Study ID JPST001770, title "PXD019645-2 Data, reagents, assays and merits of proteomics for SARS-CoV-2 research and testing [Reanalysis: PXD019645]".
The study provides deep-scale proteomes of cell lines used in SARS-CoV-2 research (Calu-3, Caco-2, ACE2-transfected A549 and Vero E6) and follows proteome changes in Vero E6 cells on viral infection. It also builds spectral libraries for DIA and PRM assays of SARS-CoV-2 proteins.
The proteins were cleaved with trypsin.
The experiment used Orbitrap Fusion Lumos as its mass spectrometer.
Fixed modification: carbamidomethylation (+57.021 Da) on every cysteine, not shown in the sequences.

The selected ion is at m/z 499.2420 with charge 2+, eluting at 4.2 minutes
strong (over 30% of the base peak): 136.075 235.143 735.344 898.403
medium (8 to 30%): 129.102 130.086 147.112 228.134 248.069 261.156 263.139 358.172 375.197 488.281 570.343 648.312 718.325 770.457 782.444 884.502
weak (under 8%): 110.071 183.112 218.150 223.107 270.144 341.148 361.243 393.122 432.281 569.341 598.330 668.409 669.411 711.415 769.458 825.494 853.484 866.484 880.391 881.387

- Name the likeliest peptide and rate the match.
  VYSCLNNK (firm, 99%)

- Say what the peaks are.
  147.112 y1 +K | 261.156 y2 +N | 375.197 y3 +N | 488.281 y4 +L | 648.312 y5 +C | 735.344 y6 +S | 898.403 y7 +Y | 263.139 b2 +VY | 129.102 y1-H2O | 130.086 y1-NH3 | 358.172 y3-NH3 | 880.391 y7-H2O | 881.387 y7-NH3 | 235.143 a2 | 228.134 internal LN | 248.069 internal SC | 136.075 imm(Y)